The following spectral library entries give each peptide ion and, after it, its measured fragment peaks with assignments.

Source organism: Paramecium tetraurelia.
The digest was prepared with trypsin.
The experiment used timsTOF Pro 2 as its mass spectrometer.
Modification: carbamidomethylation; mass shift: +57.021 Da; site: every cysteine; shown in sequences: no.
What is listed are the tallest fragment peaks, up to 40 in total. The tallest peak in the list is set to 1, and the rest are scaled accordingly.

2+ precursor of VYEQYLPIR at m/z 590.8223
<peaks>
84.045   0.14 "Imm-E-H2O"
84.081   0.29
86.097   1.00 "Imm-L/I"
101.071   0.09 "Imm-Q"
102.037   0.08
102.055   0.14 "Imm-E"
120.080   0.49
127.122   0.08
129.102   0.10
136.075   0.93 "Imm-Y"
174.312   0.09
213.159   0.10
214.808   0.09
230.113   0.11
235.142   0.58 "a2"
247.102   0.09
251.209   0.08
263.136   0.15 "b2"
385.254   0.17 "y3"
478.652   0.10
661.396   0.19 "y5"
788.026   0.13
789.456   0.53 "y6"
918.501   0.59 "y7"
919.489   0.23
1030.542   0.20
</peaks>
Confidence: confident